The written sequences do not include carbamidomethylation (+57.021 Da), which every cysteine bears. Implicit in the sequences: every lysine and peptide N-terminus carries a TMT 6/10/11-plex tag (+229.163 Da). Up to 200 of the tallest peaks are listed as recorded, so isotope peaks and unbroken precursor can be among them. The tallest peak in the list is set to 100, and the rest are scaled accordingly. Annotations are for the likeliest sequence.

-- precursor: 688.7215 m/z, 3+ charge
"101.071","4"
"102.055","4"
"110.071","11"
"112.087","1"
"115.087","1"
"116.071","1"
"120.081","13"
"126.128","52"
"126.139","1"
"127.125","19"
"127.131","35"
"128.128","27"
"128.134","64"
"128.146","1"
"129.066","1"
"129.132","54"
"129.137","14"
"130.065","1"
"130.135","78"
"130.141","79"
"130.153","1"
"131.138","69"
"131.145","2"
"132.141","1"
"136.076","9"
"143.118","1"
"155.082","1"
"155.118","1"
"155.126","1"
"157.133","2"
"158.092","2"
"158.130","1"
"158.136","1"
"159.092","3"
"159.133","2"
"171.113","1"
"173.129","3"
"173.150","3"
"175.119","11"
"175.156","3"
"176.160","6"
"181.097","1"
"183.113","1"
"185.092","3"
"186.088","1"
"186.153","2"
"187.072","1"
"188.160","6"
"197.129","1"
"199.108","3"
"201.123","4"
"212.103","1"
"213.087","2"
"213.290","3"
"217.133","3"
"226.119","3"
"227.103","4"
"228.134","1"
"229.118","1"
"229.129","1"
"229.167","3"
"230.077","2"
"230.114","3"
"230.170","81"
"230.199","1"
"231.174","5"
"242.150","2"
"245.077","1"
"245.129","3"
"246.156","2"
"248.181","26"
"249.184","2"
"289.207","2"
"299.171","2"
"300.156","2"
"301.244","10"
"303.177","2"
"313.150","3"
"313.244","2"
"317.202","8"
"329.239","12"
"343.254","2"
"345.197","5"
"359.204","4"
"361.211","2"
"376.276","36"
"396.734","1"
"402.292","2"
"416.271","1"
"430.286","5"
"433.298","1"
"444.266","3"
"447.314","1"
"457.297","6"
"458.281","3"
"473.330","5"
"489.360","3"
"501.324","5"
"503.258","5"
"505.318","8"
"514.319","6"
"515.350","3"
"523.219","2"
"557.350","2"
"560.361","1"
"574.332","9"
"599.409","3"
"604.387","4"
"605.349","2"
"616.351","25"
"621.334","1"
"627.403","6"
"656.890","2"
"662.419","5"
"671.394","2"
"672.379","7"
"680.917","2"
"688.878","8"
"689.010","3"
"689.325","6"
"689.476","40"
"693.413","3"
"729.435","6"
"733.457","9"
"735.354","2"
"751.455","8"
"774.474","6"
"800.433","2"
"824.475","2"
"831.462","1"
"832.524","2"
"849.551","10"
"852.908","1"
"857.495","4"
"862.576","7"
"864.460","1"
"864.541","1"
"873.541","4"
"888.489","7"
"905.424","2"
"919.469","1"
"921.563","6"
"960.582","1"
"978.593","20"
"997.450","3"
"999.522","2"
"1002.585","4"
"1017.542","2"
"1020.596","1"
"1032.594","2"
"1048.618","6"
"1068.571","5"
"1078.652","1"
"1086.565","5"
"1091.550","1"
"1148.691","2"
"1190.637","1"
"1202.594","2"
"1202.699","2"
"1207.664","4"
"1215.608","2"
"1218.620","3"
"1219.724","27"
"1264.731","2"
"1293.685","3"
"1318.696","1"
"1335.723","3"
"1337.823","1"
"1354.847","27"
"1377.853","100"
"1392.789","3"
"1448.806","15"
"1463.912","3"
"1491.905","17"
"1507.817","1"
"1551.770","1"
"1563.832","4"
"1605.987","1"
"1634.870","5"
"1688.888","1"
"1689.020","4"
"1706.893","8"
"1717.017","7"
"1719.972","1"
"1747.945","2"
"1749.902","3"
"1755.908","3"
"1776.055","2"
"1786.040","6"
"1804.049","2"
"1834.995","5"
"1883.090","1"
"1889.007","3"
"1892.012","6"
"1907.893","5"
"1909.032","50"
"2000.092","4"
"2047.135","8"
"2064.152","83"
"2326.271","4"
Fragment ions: y1 +K 376.276, y2 +E 505.318, y3 +K 862.576, y5 +TD 1078.652, y6 +W 1264.731, y7 +Q 1392.789, y8 +D 1507.817, y10 +VL 1719.972, b1 +D 345.197, b2 +V 444.266, b3 +L 557.350, b4 +D 672.379, b5 +Q 800.433, b8 +WTD 1202.594, b10 +KE 1688.888, y4-NH3 960.582, a1 317.202, a2 416.271, p 2064.152, imm Q 101.071, imm E 102.055, imm W 159.092, intact tag 230.170, reporter ion 126.128, reporter ion 127.125, reporter ion 127.131, reporter ion 128.128, reporter ion 128.134, reporter ion 129.132, reporter ion 129.137, reporter ion 130.135, reporter ion 130.141, reporter ion 131.138, reporter ion 131.145, reporter ion M+1 132.141, intact tag M+1 231.174
Peptide matches:
1) DVLDQWTDKEK | 90%
PTMs: only the fixed ones; Chemical formula: C84[13C]12H153N18[15N]3O28; Theoretical neutral mass: 2063.1508 Da; Explained intensity: 47%; Taxon: Homo sapiens; Neutral mass: 2063.143 Da; Order taken from the database: T7-D8

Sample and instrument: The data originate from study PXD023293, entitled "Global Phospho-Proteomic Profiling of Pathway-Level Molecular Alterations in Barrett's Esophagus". Organism(s): Homo sapiens. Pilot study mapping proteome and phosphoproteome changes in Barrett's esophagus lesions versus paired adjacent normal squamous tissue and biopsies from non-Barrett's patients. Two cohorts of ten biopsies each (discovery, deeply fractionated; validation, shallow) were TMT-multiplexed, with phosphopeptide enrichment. The sample: material: esophageal biopsy; multiplexed: Barrett's esophagus, paired adjacent normal and non-Barrett's control biopsies. enzyme=trypsin. The instrument used was Q Exactive HF-X. Fragment m/z values are singly charged equivalents where a charge could be assigned, and as recorded otherwise.